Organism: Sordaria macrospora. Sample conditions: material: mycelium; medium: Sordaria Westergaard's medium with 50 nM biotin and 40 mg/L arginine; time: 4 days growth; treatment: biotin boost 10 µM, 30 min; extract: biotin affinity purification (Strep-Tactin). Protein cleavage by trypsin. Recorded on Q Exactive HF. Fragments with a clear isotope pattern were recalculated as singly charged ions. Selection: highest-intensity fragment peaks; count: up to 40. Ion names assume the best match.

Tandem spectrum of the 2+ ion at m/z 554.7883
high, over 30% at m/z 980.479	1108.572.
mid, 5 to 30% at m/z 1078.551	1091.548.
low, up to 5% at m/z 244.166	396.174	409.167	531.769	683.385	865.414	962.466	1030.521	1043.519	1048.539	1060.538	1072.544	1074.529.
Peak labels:
244.17: y(2)
409.17: b(4)
683.39: y(6)-NH3
865.41: b(8)
962.47: b(9)
1108.57: p
Likeliest peptide: ASVENVSRPK + a sodium ion in place of a proton (+21.982 Da) (site open)
P(correct): 40%
Observed mass: 1107.562 Da